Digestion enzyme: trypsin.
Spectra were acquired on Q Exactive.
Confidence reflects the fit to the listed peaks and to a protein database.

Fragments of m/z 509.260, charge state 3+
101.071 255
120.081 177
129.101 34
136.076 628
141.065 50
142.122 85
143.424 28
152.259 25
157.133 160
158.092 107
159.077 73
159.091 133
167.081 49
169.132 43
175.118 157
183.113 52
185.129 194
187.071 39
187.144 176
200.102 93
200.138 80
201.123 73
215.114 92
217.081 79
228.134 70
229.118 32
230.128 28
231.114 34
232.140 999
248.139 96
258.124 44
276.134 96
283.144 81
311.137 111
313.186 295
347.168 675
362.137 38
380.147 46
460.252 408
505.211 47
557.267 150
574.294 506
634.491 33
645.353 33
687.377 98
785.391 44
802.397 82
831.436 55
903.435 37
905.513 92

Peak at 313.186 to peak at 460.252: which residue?
The residue matching the gap of 147.066 is phenylalanine (F), residue mass 147.068.

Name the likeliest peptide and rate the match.
IAQFYTDLNIDGR (confidence 99%)

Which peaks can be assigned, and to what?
{"175.118": "y1", "232.140": "y2", "347.168": "y3", "574.294": "y5", "687.377": "y6", "802.397": "y7", "185.129": "b2", "313.186": "b3", "460.252": "b4", "158.092": "y1-NH3", "215.114": "y2-NH3", "557.267": "y5-NH3", "157.133": "a2", "200.102": "int(AQ)", "200.138": "int(LN-CO)", "201.123": "int(DL-CO)", "217.081": "int(TD)", "228.134": "int(LN)", "229.118": "int(DL)", "248.139": "int(QF-CO)", "276.134": "int(QF)", "283.144": "int(FY-CO)", "311.137": "int(FY)", "380.147": "int(YTD)", "101.071": "Q immonium", "120.081": "F immonium", "136.076": "Y immonium"}